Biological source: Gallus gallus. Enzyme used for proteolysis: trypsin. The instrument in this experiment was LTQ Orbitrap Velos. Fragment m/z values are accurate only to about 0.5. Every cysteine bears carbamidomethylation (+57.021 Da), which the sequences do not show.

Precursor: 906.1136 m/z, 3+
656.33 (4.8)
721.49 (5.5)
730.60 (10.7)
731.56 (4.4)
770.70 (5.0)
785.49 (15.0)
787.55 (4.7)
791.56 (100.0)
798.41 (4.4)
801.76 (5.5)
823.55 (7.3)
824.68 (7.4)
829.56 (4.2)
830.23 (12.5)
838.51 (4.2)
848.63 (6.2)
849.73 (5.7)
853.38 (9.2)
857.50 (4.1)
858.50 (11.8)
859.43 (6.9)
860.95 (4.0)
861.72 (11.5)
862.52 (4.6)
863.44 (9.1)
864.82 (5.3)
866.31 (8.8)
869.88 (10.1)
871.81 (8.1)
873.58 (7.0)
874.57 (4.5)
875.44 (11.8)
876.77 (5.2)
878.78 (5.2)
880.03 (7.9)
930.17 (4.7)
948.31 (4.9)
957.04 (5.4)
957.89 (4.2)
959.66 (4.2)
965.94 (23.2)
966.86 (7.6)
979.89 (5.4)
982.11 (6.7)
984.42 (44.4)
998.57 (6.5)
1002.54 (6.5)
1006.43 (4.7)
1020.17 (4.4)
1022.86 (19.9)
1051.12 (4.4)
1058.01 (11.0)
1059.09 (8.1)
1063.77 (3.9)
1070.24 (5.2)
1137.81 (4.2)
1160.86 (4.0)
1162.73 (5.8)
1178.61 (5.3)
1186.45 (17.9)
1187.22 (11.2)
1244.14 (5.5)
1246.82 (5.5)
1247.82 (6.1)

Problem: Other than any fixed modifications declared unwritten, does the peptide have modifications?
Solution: No.

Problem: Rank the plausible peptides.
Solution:
- ETDPCALSQLNKISAETHCSILTK (very high, 99%)

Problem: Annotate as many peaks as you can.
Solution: y6 at 721.49, y21+++ at 791.56, y7 at 858.50, y7 isotope at 859.43, y23+++ at 863.44, y17++ at 965.94, b9-H2O at 984.42, b9 at 1002.54, y19++ at 1058.01, y21++ at 1186.45

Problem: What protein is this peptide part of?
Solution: Mucin-6 (MUC6, F1NBL0), residues 529 to 552; number of other genes with the same peptide: 2.

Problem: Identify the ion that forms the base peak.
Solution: The identity of the m/z 791.56 peak is y21+++: the last 21 residues (PCALSQLNKISAETHCSILTK), charge 3+.

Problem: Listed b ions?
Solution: b9.